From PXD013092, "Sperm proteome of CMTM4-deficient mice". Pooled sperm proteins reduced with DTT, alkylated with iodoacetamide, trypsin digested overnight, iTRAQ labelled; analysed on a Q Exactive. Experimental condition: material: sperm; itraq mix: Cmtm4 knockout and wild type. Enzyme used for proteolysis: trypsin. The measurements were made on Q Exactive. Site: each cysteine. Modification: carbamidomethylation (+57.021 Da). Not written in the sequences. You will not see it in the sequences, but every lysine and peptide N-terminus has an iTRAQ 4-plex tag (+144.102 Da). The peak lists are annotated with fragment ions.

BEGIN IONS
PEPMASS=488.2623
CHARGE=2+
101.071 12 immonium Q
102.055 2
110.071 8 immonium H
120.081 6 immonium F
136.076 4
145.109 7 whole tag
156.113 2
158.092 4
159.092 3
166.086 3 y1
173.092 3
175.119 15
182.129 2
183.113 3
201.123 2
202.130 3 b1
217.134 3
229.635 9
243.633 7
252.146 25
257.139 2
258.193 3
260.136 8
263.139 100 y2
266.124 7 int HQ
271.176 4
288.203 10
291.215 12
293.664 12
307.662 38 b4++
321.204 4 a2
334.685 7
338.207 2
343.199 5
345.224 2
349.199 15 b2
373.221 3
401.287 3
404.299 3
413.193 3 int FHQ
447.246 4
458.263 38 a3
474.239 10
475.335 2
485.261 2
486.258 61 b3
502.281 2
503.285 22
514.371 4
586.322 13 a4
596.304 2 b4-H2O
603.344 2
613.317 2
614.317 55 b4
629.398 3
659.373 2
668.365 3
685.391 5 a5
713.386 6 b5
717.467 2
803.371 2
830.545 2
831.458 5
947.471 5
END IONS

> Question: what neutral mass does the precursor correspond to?
First m/z − 1.00728, then × 2: 974.510 Da.

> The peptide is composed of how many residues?
Peptide length = 7 residues.

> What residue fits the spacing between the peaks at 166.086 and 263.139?
That is a gap of 97.053, so it matches proline (P) (residue mass 97.053).

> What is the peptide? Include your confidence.
GFHQVPF [95%]

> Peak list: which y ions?
y1 and y2.